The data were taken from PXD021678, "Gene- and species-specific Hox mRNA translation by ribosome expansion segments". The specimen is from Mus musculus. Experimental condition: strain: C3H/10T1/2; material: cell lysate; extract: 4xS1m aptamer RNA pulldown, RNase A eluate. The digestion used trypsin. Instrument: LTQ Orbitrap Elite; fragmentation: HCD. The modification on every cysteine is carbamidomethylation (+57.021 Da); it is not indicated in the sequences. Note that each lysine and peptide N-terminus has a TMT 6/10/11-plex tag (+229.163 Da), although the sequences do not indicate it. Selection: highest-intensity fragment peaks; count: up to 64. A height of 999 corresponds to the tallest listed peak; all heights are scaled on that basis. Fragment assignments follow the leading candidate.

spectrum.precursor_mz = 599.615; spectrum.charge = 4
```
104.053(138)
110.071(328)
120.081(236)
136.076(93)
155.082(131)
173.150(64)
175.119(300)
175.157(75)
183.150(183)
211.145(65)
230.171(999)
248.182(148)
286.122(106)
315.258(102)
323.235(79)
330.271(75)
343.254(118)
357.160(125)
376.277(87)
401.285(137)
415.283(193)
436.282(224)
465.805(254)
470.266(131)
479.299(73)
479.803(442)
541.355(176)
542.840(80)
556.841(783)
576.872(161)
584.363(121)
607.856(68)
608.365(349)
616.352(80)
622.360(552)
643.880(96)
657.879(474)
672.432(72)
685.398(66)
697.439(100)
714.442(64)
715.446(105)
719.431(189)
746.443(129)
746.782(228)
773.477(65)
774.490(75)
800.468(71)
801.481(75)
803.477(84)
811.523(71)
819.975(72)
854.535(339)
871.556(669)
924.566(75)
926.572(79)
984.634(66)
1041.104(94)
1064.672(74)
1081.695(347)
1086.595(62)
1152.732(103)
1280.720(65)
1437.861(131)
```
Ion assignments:
175.119 y1 +R
323.235 y3++ +KI
871.556 y5 +PE
436.282 y5++
984.634 y6 +I
1081.695 y7 +P
541.355 y7++
1152.732 y8 +A
576.872 y8++
1437.861 y11 +PGM
719.431 y11++
343.254 b1 +I
415.283 b3++ +KE
479.803 b4++ +E
556.841 b6++ +PG
622.360 b7++ +M
657.879 b8++ +A
854.535 y5-NH3
1064.672 y7-NH3
315.258 a1
155.082 internal PG
183.150 internal PI-CO
211.145 internal PI
286.122 internal PGM
357.160 internal PGMA
584.363 internal PEK
616.352 internal KEE
104.053 imm M
230.171 intact tag
Sequences that fit:
1) IKEEPGMAPIPEKIR - confident, 99%
Elemental formula: C100[13C]12H190N23[15N]3O28S
Calculated mass: 2394.4277 Da
Matched intensity: 65%
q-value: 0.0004
Protein match: Round spermatid basic protein 1-like (Rsbn1l, D3Z0K6)
Residues: 736-750
Stretches of unproven order: K2-E3, P5-G6, P11-E12, K13-I14